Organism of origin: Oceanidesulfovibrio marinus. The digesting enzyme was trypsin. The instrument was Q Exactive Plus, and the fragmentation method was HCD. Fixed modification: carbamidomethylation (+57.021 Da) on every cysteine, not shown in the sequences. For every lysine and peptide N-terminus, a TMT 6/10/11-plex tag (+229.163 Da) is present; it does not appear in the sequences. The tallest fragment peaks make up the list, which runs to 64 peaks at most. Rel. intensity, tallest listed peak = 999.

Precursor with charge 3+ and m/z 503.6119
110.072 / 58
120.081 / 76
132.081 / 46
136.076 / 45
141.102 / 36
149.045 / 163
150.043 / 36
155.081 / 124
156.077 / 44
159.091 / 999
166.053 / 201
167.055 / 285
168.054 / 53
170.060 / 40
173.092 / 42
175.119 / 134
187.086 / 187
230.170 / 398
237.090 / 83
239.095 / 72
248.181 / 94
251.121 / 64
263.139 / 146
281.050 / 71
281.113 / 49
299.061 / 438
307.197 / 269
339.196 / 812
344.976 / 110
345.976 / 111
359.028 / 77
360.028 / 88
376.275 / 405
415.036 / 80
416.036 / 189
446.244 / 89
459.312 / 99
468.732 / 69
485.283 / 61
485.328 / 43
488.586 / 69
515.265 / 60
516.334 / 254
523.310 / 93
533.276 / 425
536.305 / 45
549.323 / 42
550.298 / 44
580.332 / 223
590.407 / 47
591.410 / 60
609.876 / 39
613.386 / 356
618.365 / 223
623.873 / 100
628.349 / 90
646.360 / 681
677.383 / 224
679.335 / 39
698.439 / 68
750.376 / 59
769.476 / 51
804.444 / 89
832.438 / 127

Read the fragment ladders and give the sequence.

The neutral mass of the precursor (m/z 503.6119, 3+) is 1507.814 Da.

y ladder (C-terminus first), start = water + proton (19.018):
y1 376.275: +357.257 = K(+229.16)
y2 523.310: +147.035 = M(+15.99)
y3 580.332: +57.022 = G
y4 677.383: +97.051 = P
From the final y ion to the full peptide (MH+): 831.44 = an open gap

For the b series, read from the N-terminus and start from a proton (1.007):
b2 446.244: +445.237 = a gap that may be D + T, or E + S, after taking off the terminal +229.16 (this step gives no order)
b3 533.276: +87.032 = S
b4 646.360: +113.084 = L/I
b5 832.438: +186.078 = W

Result: (445.237 Da)SLWPGM[+15.9949]K, incomplete where a mass is shown. I and L are not distinguished.

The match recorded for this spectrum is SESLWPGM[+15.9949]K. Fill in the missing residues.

[+229.1629]-SE weighs 445.238, for the gap of 445.237.
Peptide mass: 1507.811 Da (calculated).

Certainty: firm, 99%
What each peak is: 155.08 int. PG; 159.09 Imm-W; 230.17 tag ion; 307.20 y4-CH4SO++; 339.20 y4++; 376.28 y1; 446.24 b2; 459.31 y2-CH4SO; 515.27 b3-H2O; 516.33 y3-CH4SO; 523.31 y2; 533.28 b3; 580.33 y3; 613.39 y4-CH4SO; 618.37 a4; 628.35 b4-H2O; 646.36 b4; 677.38 y4; 804.44 a5; 832.44 b5